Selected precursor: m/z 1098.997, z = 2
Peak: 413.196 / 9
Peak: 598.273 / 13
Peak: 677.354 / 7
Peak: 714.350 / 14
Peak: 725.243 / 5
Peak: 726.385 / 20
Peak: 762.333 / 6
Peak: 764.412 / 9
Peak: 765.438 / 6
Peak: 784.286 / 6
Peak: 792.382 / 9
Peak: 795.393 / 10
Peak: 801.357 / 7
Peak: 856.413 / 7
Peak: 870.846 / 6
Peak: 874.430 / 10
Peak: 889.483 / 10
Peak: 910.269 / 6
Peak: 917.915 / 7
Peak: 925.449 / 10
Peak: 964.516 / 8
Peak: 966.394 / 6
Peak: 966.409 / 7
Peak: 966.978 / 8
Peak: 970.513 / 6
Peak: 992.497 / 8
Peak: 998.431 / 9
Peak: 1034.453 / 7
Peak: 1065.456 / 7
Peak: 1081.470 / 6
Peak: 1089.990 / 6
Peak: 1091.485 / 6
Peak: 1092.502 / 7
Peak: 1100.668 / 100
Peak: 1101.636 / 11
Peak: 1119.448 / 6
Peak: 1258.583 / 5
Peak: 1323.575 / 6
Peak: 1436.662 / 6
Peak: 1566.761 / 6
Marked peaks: 677.354 (y6); 792.382 (y7 +D); 1323.575 (y12); 1436.662 (y13 +L); 413.196 (b4); 598.273 (b6 +GQ); 874.430 (b8 +YL); 1034.453 (b9 +C(+57.02)); 856.413 (b8-H2O); 1089.990 (precursor-H2O++)
Candidate peptides:
- (+26.02)-LSDAGQYLC(+57.02)QAGDDSNSNKK, 0.35
- another sequence or form, 0.65

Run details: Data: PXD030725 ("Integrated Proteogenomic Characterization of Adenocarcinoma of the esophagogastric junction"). The sample derives from Homo sapiens. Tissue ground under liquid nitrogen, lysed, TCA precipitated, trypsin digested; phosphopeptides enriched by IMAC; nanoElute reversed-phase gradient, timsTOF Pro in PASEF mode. Recorded for this sample: material: esophagogastric junction tissue. The sample was digested using trypsin.